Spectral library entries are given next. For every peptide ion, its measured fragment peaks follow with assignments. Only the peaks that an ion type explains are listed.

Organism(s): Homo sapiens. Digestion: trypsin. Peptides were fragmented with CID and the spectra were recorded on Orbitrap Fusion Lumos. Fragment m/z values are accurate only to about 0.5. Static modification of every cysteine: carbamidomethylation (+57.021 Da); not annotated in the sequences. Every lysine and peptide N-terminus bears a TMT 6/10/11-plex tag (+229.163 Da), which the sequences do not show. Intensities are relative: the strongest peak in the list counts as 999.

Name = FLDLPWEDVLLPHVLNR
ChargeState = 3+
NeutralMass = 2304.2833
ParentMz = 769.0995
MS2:
• (368.23, 141) y6++
• (402.30, 47) y3+
• (530.93, 61) y9++
• (605.40, 128) b3+
• (623.44, 380) b8++
• (638.35, 77) y5+
• (673.03, 338) b9++
• (717.48, 74) y6-H2O+
• (718.49, 566) b4+
• (719.46, 122) b4+ isotope
• (729.50, 180) b10++
• (735.50, 999) y6+
• (736.49, 181) y6+ isotope
• (794.68, 59) y13++
• (848.56, 315) y7+
• (849.53, 76) y7+ isotope
• (952.42, 120) b14++
• (961.63, 219) y8+
• (962.66, 64) y8+ isotope
• (1001.46, 84) b6+
• (1002.54, 68) b6+ isotope
• (1130.66, 52) b7+
• (1245.68, 275) b8+
• (1246.65, 69) b8+ isotope
• (1344.68, 82) b9+
• (1570.88, 65) b11+
//
Match probability: 99%

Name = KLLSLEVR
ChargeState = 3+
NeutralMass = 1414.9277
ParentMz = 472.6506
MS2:
• (175.33, 38) y1+
• (258.83, 53) y4++
• (274.33, 167) y2+
• (403.36, 688) y3+
• (404.34, 58) y3+ isotope
• (407.44, 521) b3++
• (415.50, 80) y7++
• (450.93, 999) b4++
• (507.50, 975) b5++
• (516.39, 743) y4+
• (517.36, 103) y4+ isotope
• (571.92, 208) b6++
• (603.48, 513) y5+
• (604.47, 75) y5+ isotope
• (621.61, 120) b7++
• (716.61, 15) y6+
• (900.60, 198) b4+
• (901.59, 38) b4+ isotope
//
Match probability: 98%